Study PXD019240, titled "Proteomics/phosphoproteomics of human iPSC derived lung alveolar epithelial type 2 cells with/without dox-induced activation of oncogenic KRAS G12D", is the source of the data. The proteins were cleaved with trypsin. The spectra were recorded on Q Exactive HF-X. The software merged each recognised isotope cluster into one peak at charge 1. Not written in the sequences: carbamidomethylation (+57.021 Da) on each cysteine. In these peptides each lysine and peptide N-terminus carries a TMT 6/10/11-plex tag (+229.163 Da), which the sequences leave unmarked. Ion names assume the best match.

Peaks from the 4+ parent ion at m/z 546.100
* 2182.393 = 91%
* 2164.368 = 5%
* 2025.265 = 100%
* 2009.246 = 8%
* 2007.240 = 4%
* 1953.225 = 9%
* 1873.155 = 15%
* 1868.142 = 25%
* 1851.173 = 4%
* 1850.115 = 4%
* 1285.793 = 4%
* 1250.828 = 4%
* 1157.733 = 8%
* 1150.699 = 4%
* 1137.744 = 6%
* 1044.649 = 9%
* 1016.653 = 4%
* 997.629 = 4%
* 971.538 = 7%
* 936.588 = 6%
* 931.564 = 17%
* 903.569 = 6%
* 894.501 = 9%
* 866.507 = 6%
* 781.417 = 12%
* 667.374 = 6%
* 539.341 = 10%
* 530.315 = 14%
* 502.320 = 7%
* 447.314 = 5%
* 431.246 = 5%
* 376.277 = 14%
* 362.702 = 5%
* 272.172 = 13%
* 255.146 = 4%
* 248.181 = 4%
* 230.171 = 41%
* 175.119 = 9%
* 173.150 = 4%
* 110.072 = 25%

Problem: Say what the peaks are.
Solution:
376.28,y_1 +K
539.34,y_2 +Y
1137.74,y_5 +LQK
1250.83,y_6 +L
1851.17,y_9 +KNE
931.56,b_4
1044.65,b_5 +L
1157.73,b_6 +L
1285.79,b_7 +Q
903.57,b_9++ +KY
1016.65,a_5
230.17,intact tag

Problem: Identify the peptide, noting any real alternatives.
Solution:
  TKNELLQKYK [99%]

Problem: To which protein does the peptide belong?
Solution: Mediator of RNA polymerase II transcription subunit 9 (MED9, Q9NWA0), residues 127 to 136.

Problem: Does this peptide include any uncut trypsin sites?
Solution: Total missed: 2 (after K2 and K8).

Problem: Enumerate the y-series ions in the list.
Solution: y1, y2, y5, y6 and y9.